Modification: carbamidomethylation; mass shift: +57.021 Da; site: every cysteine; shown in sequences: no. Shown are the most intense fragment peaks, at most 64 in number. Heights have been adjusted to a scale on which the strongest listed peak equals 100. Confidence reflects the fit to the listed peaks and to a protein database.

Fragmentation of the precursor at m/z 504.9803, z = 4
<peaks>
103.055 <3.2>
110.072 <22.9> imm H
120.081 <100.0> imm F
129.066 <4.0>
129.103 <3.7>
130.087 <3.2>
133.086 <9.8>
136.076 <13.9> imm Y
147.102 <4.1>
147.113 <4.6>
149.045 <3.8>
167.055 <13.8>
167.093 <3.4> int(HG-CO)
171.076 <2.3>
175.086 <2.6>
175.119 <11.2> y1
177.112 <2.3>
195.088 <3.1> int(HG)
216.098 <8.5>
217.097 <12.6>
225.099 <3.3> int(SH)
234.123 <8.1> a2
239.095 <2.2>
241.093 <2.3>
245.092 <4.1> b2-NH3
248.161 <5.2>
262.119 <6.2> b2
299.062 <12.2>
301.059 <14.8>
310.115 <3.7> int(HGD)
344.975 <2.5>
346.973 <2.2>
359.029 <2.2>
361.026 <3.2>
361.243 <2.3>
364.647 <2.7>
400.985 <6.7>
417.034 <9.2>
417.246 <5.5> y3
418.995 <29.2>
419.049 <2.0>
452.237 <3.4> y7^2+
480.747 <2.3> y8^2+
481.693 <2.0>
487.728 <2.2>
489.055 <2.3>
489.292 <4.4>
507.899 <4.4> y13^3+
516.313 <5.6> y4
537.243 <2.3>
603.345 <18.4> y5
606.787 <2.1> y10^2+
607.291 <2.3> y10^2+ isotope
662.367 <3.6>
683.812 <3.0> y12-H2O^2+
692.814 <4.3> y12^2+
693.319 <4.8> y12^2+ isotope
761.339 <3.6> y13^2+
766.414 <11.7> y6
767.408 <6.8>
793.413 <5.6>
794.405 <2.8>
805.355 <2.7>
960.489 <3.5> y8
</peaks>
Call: FNFSHGDHDGHYSVLER [very strong, 99%]
Modified residues: none
Mass error: +2.3 ppm
Explained intensity: 55%
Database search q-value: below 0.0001
Order taken from the database: F1-N2, F3-S4, G6-D7, H8-D9, L15-E16

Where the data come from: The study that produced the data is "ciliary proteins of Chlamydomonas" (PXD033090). Taxonomy: Chlamydomonas reinhardtii. Conditions of this sample: strain: 21gr (CC-1690, mt+); genotype: wild type; material: cilia. The protease used was trypsin. Note that the data were acquired on Q Exactive HF with HCD fragmentation.